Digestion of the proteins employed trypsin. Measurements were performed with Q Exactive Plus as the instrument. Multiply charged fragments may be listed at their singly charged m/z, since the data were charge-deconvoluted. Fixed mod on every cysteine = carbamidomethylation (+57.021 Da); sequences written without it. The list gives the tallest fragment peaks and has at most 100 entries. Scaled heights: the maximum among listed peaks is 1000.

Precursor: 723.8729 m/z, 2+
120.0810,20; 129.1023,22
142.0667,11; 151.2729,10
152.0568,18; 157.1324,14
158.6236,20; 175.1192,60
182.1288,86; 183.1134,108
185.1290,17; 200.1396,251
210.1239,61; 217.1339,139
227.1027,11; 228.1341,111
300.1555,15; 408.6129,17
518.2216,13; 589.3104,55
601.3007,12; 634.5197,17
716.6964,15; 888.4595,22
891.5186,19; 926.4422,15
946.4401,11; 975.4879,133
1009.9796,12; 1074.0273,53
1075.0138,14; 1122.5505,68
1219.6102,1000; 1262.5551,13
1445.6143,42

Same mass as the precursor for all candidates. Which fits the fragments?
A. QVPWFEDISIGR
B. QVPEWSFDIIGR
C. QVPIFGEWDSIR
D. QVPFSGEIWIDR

QVPFSGEIWIDR, listed as D.

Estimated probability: 0.99
Annotation: 120.08 = Imm-F; 175.12 = y1; 200.14 = a2; 210.12 = b2-H2O; 228.13 = b2; 300.16 = internal-GEI; 518.22 = internal-PFSGE; 589.31 = y4; 601.30 = y10-H2O++; 888.46 = y7; 975.49 = y8; 1122.55 = y9; 1219.61 = y10